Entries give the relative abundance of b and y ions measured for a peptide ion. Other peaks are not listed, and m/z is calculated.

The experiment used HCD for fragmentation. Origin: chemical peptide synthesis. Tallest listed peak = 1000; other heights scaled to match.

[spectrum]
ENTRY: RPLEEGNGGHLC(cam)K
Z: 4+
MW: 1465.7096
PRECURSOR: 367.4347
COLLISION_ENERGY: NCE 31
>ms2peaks
147.113 <263> [y1]
254.161 <762> [b2]
279.147 <73> [y4++]
307.143 <227> [y2]
307.658 <25> [y5++]
336.168 <82> [y6++]
367.245 <1000> [b3]
393.190 <29> [y7++]
420.228 <111> [y3]
421.701 <67> [y8++]
496.288 <228> [b4]
557.286 <64> [y4]
614.308 <28> [y5]
671.329 <167> [y6]
785.372 <26> [y7]
842.394 <27> [y8]

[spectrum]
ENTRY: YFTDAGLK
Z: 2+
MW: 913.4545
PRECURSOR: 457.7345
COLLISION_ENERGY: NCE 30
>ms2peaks
147.113 <241> [y1]
260.197 <88> [y2]
311.139 <101> [b2]
317.218 <167> [y3]
388.255 <355> [y4]
503.282 <184> [y5]
604.330 <1000> [y6]
751.398 <425> [y7]

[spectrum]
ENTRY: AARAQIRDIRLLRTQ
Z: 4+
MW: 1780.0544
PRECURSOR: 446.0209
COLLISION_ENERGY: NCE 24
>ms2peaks
143.081 <6> [b2]
147.076 <10> [y1]
150.095 <1> [b3++]
248.124 <7> [y2]
249.643 <2> [b5++]
299.183 <4> [b3]
384.563 <25> [b10+++]
393.751 <4> [y6++]
404.225 <5> [y3]
422.258 <4> [b11+++]
441.749 <1000> [b8++]
450.293 <975> [y7++]
494.967 <4> [y12+++]
498.278 <5> [b5]
498.291 <5> [b9++]
507.806 <3> [y8++]
511.986 <2> [b13+++]
517.309 <6> [y4]
545.669 <4> [b14+++]
630.393 <9> [y5]

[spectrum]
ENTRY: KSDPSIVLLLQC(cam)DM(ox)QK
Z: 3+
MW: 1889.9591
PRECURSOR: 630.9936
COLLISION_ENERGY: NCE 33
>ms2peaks
147.113 <150> [y1]
216.134 <20> [b2]
275.171 <118> [y2]
314.669 <41> [b6++]
331.161 <163> [b3]
349.136 <70> [y5++]
364.203 <474> [b7++]
413.165 <139> [y6++]
420.745 <333> [b8++]
422.207 <254> [y3]
428.214 <6> [b4]
469.707 <149> [y7++]
477.287 <82> [b9++]
515.246 <124> [b5]
526.249 <28> [y8++]
533.829 <13> [b10++]
537.234 <246> [y4]
582.791 <9> [y9++]
628.330 <709> [b6]
677.874 <8> [b12++]
697.264 <583> [y5]
727.398 <1000> [b7]
825.323 <496> [y6]
840.483 <829> [b8]
938.407 <387> [y7]
953.567 <410> [b9]
1051.491 <143> [y8]
1066.651 <51> [b10]
1164.575 <15> [y9]

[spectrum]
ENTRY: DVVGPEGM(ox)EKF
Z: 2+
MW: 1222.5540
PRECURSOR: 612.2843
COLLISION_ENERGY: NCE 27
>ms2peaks
166.086 <36> [y1]
215.103 <686> [b2]
294.181 <35> [y2]
314.171 <158> [b3]
371.193 <82> [b4]
423.224 <12> [y3]
427.192 <355> [y7++]
455.702 <209> [y8++]
505.237 <507> [y9++]
529.745 <3> [b10++]
554.771 <7> [y10++]
570.259 <12> [y4]
597.288 <6> [b6]
627.281 <107> [y5]
654.309 <4> [b7]
756.323 <33> [y6]
801.345 <5> [b8]
853.376 <367> [y7]
910.398 <1000> [y8]
930.387 <14> [b9]
1009.466 <275> [y9]
1058.482 <3> [b10]

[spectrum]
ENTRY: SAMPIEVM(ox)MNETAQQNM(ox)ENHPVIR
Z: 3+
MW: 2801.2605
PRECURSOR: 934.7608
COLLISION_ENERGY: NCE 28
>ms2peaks
159.076 <354> [b2]
175.119 <325> [y1]
288.203 <116> [y2]
290.117 <234> [b3]
387.170 <198> [b4]
387.271 <43> [y3]
484.324 <1000> [y4]
500.254 <53> [b5]
563.277 <71> [y9++]
621.383 <183> [y5]
627.306 <76> [y10++]
629.296 <118> [b6]
691.336 <132> [y11++]
726.854 <145> [y12++]
728.365 <67> [b7]
735.426 <112> [y6]
777.378 <206> [y13++]
841.899 <91> [y14++]
864.469 <119> [y7]
898.921 <253> [y15++]
964.441 <394> [y16++]
1006.441 <310> [b9]
1037.959 <556> [y17++]
1087.493 <526> [y18++]
1125.547 <146> [y9]
1152.014 <567> [y19++]
1208.556 <251> [y20++]
1253.606 <132> [y10]
1257.083 <800> [y21++]
1381.664 <98> [y11]

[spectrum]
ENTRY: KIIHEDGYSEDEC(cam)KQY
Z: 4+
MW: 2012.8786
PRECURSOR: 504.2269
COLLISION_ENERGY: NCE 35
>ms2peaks
182.081 <1000> [y1]
242.186 <71> [b2]
246.668 <25> [b4++]
299.636 <32> [y4++]
310.140 <71> [y2]
355.270 <89> [b3]
368.703 <57> [b6++]
397.214 <179> [b7++]
438.235 <130> [y3]
478.745 <336> [b8++]
492.329 <118> [b4]
522.261 <388> [b9++]
586.783 <122> [b10++]
598.265 <222> [y4]
621.372 <59> [b5]
644.296 <208> [b11++]
708.818 <29> [b12++]
727.308 <37> [y5]
736.399 <72> [b6]
793.420 <158> [b7]
842.335 <38> [y6]
956.484 <168> [b8]
1043.516 <55> [b9]

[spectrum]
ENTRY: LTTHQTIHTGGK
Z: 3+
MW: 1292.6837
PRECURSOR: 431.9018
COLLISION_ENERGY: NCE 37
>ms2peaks
147.113 <303> [y1]
204.134 <305> [y2]
250.135 <207> [y5++]
261.156 <607> [y3]
362.203 <1000> [y4]
489.759 <469> [y9++]
499.262 <551> [y5]
581.304 <219> [b5]
682.352 <124> [b6]
713.394 <386> [y7]
841.453 <322> [y8]

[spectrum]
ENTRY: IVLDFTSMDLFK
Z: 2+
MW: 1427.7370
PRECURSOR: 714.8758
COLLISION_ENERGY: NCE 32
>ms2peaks
147.113 <73> [y1]
213.160 <1000> [b2]
294.181 <143> [y2]
326.244 <45> [b3]
407.265 <174> [y3]
441.271 <67> [b4]
522.292 <139> [y4]
653.333 <98> [y5]
740.365 <293> [y6]
841.412 <365> [y7]
988.481 <411> [y8]
1022.486 <15> [b9]
1103.508 <614> [y9]
1216.592 <917> [y10]
1315.660 <70> [y11]

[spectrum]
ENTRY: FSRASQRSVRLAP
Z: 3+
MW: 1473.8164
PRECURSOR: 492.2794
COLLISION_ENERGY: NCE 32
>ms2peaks
116.071 <1000> [y1]
187.108 <169> [y2]
235.108 <50> [b2]
391.209 <65> [b3]
417.222 <227> [b7++]
456.293 <76> [y4]
460.738 <60> [b8++]
462.246 <56> [b4]
463.780 <81> [y8++]
507.296 <87> [y9++]
542.815 <343> [y10++]
549.278 <61> [b5]
555.361 <49> [y5]
588.323 <60> [b10++]
642.393 <302> [y6]

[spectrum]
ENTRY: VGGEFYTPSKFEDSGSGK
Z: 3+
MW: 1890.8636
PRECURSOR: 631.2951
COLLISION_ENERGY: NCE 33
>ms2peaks
147.113 <127> [y1]
157.097 <517> [b2]
204.134 <214> [y2]
214.119 <266> [b3]
291.166 <124> [y3]
343.161 <135> [b4]
348.188 <110> [y4]
435.220 <537> [y5]
477.730 <70> [y9++]
490.230 <31> [b5]
521.246 <92> [y10++]
550.247 <239> [y6]
569.772 <834> [y11++]
620.296 <463> [y12++]
653.293 <18> [b6]
679.289 <243> [y7]
701.828 <149> [y13++]
775.362 <307> [y14++]
826.358 <331> [y8]
839.883 <63> [y15++]
868.394 <233> [y16++]
896.905 <740> [y17++]
954.453 <109> [y9]
1041.485 <121> [y10]
1138.537 <1000> [y11]
1239.585 <228> [y12]
1402.649 <96> [y13]
1549.717 <19> [y14]

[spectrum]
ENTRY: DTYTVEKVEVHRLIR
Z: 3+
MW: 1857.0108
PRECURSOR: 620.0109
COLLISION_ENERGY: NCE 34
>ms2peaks
175.119 <633> [y1]
217.082 <618> [b2]
288.203 <40> [y2]
347.727 <22> [y5++]
380.145 <44> [b3]
397.261 <105> [y6++]
401.287 <44> [y3]
461.783 <37> [y7++]
481.193 <70> [b4]
511.317 <190> [y8++]
575.364 <421> [y9++]
639.886 <909> [y10++]
689.420 <738> [y11++]
739.944 <1000> [y12++]
821.475 <423> [y13++]

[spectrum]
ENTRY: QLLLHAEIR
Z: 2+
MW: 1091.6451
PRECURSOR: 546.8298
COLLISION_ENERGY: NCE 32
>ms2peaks
175.119 <382> [y1]
242.150 <386> [b2]
288.203 <471> [y2]
313.174 <453> [y5++]
355.234 <176> [b3]
369.716 <197> [y6++]
417.246 <55> [y3]
426.259 <149> [y7++]
482.801 <63> [y8++]
488.283 <578> [y4]
625.342 <1000> [y5]
738.426 <701> [y6]
851.510 <834> [y7]

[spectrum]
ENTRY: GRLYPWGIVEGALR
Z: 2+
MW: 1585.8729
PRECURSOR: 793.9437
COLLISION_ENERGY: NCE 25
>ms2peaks
175.119 <683> [y1]
214.130 <246> [b2]
327.214 <137> [b3]
416.262 <1000> [y4]
490.277 <283> [b4]
549.309 <308> [y10++]
614.827 <113> [b11++]
630.840 <116> [y11++]
644.373 <111> [y6]
650.346 <164> [b12++]
706.888 <74> [b13++]
757.457 <81> [y7]
765.433 <190> [y13++]
814.478 <136> [y8]
943.515 <131> [b8]
1000.557 <132> [y9]
1042.583 <151> [b9]
1097.610 <930> [y10]
1171.626 <793> [b10]
1260.674 <190> [y11]
1299.684 <134> [b12]
1373.758 <346> [y12]
1412.769 <425> [b13]